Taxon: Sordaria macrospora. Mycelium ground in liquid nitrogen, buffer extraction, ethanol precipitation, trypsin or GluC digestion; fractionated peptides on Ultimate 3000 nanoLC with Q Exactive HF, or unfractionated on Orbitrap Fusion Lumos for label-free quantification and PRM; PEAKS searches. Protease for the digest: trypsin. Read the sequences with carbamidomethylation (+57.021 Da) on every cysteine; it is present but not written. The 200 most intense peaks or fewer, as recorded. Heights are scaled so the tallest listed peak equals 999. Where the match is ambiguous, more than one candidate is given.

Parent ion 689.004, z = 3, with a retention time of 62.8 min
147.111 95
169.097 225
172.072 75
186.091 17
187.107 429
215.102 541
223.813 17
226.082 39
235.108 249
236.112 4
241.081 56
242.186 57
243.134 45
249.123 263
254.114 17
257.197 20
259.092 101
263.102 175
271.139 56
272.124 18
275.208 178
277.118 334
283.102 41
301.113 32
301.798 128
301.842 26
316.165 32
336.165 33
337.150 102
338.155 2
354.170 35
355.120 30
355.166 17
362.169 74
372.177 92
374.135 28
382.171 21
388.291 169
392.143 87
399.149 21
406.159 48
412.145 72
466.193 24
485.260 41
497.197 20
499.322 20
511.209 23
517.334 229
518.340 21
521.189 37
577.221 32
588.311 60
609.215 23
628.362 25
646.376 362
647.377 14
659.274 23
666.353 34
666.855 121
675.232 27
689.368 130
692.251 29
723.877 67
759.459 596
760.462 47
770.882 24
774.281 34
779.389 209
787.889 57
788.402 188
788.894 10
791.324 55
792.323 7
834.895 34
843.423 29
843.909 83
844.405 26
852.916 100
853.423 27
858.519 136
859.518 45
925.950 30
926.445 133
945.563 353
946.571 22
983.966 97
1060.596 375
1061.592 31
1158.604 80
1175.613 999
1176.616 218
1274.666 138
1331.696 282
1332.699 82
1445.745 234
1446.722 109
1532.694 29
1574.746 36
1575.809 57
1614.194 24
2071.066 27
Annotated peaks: y1+ 147.11 | y2+ 275.21 | y3+ 388.29 | y4+ 517.33 | y5+ 646.38 | y6+ 759.46 | y7+ 858.52 | y8+ 945.56 | y9+ 1060.60 | y10+ 1175.61 | y10++ 588.31 | y11+ 1274.67 | y12+ 1331.70 | y12++ 666.35 | y13+ 1445.75 | y14++ 787.89 | y16++ 925.95 | b2+ 215.10 | b3+ 362.17 | b7+ 791.32 | y2-H2O+ 257.20 | y4-H2O+ 499.32 | y5-H2O+ 628.36 | y10-NH3+ 1158.60 | y14-NH3++ 779.39 | y15-H2O++ 843.42 | y15-NH3++ 843.91 | b7-NH3+ 774.28 | a2+ 187.11 | internal NG 172.07 | internal DF-CO 235.11 | internal EE-H2O 241.08 | internal LK 242.19 | internal LE 243.13 | internal FE-CO 249.12 | internal EE 259.09 | internal DF 263.10 | internal NGV 271.14 | internal GVD 272.12 | internal FE 277.12 | internal ENG-H2O 283.10 | internal ENG 301.11 | internal LEE 372.18 | internal DFE-H2O 374.14 | internal DFE 392.14 | internal FEE 406.16 | internal LEEL 485.26 | internal DFEE 521.19 | internal DF-CO isotope 236.11 | y4+ isotope 518.34 | y5+ isotope 647.38 | y6+ isotope 760.46 | b7+ isotope 792.32 | y15-NH3++ isotope 844.41 | y7+ isotope 859.52 | y8+ isotope 946.57 | y9+ isotope 1061.59 | y10+ isotope 1176.62 | y12+ isotope 1332.70
ID: VDFEENGVDDSVLEELKK
ID confidence: almost certain, 99%
Modifications: none | Elemental formula: C89H141N21O35 | Theoretical neutral mass: 2063.9899 Da | Explained intensity: 79% | Cleavages seen: 16 of 17 | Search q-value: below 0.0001 | From protein: Transcription initiation factor IIA large subunit (SMACR_05746, A0A8S8ZQN5) | Residues: 23-40 | Protein's organism: Sordaria macrospora | Precursor neutral mass: 2063.990 Da | Order not shown by the fragments: V1-D2